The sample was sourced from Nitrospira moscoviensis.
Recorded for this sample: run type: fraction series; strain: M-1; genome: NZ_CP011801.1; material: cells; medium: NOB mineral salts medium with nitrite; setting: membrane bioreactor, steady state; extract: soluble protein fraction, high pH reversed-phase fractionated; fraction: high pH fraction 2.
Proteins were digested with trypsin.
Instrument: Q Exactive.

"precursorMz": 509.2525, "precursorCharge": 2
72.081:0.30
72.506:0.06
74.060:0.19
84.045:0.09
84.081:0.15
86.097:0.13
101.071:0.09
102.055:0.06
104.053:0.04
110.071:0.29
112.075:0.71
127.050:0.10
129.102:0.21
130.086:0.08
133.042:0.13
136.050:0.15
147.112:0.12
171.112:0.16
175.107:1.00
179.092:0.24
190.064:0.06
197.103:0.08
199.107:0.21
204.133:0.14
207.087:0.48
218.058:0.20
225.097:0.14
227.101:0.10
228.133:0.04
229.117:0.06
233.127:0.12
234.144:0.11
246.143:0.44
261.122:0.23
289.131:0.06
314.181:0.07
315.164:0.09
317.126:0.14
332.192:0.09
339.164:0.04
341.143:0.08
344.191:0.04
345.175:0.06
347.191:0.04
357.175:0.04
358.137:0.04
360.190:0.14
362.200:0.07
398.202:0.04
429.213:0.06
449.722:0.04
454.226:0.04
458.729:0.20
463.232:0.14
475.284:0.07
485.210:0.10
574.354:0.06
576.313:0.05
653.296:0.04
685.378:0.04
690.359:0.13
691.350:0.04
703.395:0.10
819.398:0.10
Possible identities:
#1 TPENIMQGK (prob. 99%)
Chemical formula: C42H72N12O15S; Calculated monoisotopic mass: 1016.4961 Da; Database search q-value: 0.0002; Protein's organism: Nitrospira moscoviensis; Precursor neutral mass: 1016.490 Da; Order taken from the database: none
Peak assignments:
74.060,a1
84.045,imm(E-H2O)
84.081,imm(K-NH3)
86.097,imm(L/I)
101.071,imm(Q)
102.055,imm(E)
104.053,imm(M)
129.102,y1-H2O
130.086,y1-NH3
147.112,y1
171.112,a2
199.107,b2
204.133,y2
314.181,y3-H2O
315.164,y3-NH3
317.126,MQG internal
332.192,y3
339.164,ENI-H2O internal
341.143,PEN internal
357.175,ENI internal
449.722,y8-H2O++
454.226,PENI internal
458.729,y8++
463.232,y4
576.313,y5
690.359,y6
819.398,y7